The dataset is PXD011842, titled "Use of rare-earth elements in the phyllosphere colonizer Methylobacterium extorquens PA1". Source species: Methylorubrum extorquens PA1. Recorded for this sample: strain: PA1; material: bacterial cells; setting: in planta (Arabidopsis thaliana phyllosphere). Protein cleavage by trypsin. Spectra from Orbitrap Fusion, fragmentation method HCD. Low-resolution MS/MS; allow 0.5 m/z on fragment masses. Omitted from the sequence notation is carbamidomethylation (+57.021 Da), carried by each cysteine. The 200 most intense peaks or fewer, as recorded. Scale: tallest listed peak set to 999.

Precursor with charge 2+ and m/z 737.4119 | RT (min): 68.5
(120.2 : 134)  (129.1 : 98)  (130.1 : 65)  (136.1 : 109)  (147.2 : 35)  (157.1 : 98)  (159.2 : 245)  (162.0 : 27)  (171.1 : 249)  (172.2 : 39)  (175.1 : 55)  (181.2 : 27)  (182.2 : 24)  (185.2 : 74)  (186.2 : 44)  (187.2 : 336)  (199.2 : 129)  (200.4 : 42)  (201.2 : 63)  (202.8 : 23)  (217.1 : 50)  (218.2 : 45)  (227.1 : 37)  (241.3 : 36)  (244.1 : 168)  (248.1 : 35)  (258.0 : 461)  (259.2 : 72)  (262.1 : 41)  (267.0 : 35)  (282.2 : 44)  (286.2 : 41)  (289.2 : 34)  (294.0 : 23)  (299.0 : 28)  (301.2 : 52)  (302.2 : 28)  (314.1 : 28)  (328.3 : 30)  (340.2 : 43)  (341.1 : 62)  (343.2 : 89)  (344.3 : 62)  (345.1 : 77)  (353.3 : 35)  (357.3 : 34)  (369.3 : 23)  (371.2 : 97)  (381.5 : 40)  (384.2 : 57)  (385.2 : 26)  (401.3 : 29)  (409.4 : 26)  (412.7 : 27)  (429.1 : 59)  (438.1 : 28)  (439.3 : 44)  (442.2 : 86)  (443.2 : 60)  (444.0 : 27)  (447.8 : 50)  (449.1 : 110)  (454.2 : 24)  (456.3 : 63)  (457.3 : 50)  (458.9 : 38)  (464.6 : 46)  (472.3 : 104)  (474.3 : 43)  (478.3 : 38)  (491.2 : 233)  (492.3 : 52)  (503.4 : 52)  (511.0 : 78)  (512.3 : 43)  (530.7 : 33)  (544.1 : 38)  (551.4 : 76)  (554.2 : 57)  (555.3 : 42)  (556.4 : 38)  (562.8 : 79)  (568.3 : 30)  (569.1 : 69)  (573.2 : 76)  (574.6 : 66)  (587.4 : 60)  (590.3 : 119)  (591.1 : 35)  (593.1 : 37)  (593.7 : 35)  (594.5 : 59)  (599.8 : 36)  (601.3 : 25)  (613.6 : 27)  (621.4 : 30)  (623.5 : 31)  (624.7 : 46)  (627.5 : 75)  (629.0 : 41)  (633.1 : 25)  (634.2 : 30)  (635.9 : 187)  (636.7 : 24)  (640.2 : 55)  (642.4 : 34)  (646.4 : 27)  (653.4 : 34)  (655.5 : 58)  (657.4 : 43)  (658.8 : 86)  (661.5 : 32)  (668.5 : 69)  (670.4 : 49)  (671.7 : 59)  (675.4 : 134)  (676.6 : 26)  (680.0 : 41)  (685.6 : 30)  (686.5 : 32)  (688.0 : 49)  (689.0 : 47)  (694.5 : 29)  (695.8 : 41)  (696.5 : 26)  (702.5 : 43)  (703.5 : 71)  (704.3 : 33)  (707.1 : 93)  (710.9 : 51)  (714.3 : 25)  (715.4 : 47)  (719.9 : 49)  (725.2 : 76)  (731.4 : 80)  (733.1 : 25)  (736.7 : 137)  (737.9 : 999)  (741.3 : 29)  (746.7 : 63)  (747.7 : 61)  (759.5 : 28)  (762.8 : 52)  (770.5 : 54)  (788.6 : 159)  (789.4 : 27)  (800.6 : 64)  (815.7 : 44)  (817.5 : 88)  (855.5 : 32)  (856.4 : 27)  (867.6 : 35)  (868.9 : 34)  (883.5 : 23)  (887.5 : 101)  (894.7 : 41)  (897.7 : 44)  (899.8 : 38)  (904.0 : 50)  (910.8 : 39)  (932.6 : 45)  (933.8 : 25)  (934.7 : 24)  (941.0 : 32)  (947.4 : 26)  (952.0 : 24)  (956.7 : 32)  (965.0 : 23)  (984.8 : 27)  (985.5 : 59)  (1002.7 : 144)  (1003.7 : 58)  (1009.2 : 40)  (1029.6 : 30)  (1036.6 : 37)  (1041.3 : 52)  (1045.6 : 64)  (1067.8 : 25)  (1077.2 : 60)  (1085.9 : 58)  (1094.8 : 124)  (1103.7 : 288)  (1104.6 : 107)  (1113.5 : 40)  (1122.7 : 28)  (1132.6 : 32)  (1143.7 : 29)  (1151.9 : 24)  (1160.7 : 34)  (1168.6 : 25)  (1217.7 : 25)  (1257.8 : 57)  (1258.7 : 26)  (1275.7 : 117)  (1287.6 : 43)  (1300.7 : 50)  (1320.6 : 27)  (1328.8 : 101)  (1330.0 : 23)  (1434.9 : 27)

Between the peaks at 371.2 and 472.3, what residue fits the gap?
The gap comes to 101.1. The residue that fits is threonine (T), residue mass 101.0.

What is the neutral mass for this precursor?
1472.809 Da, calculated as (m/z − 1.00728) × 2.

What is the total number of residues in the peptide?
15 residues.

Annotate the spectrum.
258.0 -> b3 | 187.2 -> b2 | 1103.7 -> y11 | 159.2 -> a2 | 244.1 -> y2 | 788.6 -> y8 | 1002.7 -> y10 | 675.4 -> y7 | 1104.6 -> y11 iso1 | 472.3 -> b5 | 887.5 -> y9 | 129.1 -> y1-H2O | 371.2 -> b4 | 343.2 -> a4 | 345.1 -> y3 | 668.5 -> b7-H2O | 587.4 -> b6 | 1003.7 -> y10 iso1 | 503.4 -> y5 | 1287.6 -> y13 | 147.2 -> y1 | 353.3 -> b4-H2O | 686.5 -> b7 | 328.3 -> y3-NH3 | 789.4 -> y8 iso1 | 676.6 -> y7 iso1

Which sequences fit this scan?
  SVALTDVLTATGTPK 99%